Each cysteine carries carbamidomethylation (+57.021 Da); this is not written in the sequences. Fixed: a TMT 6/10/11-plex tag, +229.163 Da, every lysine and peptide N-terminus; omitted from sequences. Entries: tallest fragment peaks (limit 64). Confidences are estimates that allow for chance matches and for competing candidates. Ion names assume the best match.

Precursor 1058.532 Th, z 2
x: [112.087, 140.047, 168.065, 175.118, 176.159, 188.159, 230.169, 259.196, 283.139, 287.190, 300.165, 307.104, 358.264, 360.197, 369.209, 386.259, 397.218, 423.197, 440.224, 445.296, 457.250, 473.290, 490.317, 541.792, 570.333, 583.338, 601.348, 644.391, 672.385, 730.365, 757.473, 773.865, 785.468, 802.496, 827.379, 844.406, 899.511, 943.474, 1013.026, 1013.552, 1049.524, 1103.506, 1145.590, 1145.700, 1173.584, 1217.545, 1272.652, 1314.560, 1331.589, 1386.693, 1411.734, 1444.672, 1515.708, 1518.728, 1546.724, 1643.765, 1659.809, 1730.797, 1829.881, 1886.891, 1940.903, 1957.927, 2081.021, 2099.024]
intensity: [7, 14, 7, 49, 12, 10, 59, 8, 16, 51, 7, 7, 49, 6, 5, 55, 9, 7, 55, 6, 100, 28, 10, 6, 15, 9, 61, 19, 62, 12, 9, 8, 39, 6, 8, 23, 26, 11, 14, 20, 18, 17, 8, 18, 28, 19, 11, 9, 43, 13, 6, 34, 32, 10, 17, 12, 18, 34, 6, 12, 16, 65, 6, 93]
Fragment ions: y1 (175.118); y3 (360.197); y4 (457.250); y5 (570.333); y6 (730.365); y7 (844.406); y8 (943.474); y9 (1103.506); y10 (1217.545); y11 (1331.589); y12 (1444.672); y13 (1515.708); y14 (1643.765); y15 (1730.797); y16 (1829.881); b1 (287.190); b2 (386.259); b3 (473.290); b4 (601.348); b5 (672.385); b6 (785.468); b7 (899.511); b8 (1013.552); b9 (1173.584); b10 (1272.652); b11 (1386.693); b12 (1546.724); b13 (1659.809); y4-NH3 (440.224); y7-NH3 (827.379); y11-NH3 (1314.560); b4-H2O (583.338); a1 (259.196); a2 (358.264); a3 (445.296); a5 (644.391); a6 (757.473); a9 (1145.590); a12 (1518.728); p-H2O++ (1049.524); PGQ internal (283.139); imm. R-NH3 (112.087); whole tag (230.169)
ID: GVSQALNNCVNCLPGQR
Match confidence: 99%
Theoretical neutral mass: 2115.0516 Da
Share of listed intensity explained: 77%
Cleavages seen: 15 of 16
Protein's organism: Nematostella vectensis

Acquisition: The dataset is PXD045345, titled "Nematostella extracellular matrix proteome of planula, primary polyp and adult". Organism(s): Nematostella vectensis. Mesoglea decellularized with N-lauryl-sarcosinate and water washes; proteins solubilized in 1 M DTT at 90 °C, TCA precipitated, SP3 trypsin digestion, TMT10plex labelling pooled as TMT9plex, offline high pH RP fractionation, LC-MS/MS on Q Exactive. Sample details: material: decellularized mesoglea (extracellular matrix). The sample was digested using trypsin. Measurements were performed with Q Exactive as the instrument.